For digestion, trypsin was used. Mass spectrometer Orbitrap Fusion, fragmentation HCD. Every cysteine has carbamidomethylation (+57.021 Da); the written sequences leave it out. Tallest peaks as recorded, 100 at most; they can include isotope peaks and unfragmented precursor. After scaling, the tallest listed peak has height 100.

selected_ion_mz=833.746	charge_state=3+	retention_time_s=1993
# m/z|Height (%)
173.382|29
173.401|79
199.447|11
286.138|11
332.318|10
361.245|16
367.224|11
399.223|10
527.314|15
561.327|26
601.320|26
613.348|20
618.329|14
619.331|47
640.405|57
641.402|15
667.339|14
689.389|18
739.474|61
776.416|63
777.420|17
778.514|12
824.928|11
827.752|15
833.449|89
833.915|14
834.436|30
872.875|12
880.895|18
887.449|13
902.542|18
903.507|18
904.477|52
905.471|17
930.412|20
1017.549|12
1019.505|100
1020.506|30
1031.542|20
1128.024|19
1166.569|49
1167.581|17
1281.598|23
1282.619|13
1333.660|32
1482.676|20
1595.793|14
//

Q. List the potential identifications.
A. IKN[+0.9840]VAIVYDSNDFDQSQAETLK 95%

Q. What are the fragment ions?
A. 361.245 is y3 | 399.223 is internal N[+0.9840]VAI | 527.314 is b5 | 561.327 is y5 | 601.320 is b11-NH3 2+ | 640.405 is b6 | 667.339 is b12 2+ | 689.389 is y6 | 739.474 is b7 | 776.416 is y7 | 777.420 is y7 isotope | 827.752 is precursor-H2O 3+ | 880.895 is y15 2+ | 887.449 is y8-NH3 | 902.542 is b8 | 904.477 is y8 | 930.412 is y16 2+ | 1019.505 is y9 | 1020.506 is y9 isotope | 1166.569 is y10 | 1167.581 is y10 isotope | 1281.598 is y11 | 1333.660 is b12 | 1482.676 is y13

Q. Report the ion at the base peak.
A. The m/z 1019.505 peak is y9, meaning the last 9 residues (DQSQAETLK), charge 1+.

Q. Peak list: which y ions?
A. y3, y5, y6, y7, y8, y9, y10, y11, y13, y15 and y16.